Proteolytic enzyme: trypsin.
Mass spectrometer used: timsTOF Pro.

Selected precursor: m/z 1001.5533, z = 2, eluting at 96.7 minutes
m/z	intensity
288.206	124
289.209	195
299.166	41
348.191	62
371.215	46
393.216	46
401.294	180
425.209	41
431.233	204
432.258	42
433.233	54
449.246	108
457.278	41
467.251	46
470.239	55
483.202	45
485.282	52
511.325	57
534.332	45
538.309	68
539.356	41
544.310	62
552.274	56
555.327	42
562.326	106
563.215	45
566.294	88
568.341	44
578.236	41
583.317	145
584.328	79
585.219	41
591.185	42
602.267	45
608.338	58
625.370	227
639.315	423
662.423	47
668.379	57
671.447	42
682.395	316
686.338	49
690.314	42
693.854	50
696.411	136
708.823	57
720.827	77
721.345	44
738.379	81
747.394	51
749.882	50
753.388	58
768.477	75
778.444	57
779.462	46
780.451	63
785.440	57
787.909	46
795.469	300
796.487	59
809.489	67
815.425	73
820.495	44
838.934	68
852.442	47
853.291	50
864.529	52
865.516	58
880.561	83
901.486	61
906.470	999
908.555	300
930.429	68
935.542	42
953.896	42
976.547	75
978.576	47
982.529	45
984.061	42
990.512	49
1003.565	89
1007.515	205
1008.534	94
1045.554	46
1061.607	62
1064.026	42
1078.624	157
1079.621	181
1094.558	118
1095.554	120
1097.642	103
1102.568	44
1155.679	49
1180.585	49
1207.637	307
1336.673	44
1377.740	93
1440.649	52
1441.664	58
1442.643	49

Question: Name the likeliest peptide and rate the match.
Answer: LVIGQNGILSTPAVSC[Trioxidation]IIR (85%)

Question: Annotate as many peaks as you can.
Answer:
y2: 288.206
y3: 401.294
y4: 552.274
y5: 639.315
y6: 738.379
y8: 906.470
y9: 1007.515
y10: 1094.558
y11: 1207.637
y13: 1377.740
y16²⁺: 838.934
b5: 511.325
b6: 625.370
b7: 682.395
b8: 795.469
b9: 908.555
y6-NH3: 721.345
y9-NH3: 990.512
b6-NH3: 608.338
b8-NH3: 778.444
b10-NH3: 978.576
b11-H2O: 1078.624
b11-NH3: 1079.621
a9: 880.561
y10 iso1: 1095.554

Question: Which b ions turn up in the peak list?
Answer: b5, b6, b7, b8 and b9.

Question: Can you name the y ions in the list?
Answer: y2, y3, y4, y5, y6, y8, y9, y10, y11, y13 and y16.

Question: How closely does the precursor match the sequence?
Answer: Since the calculated m/z is 1001.5537, the error works out to -0.4 ppm.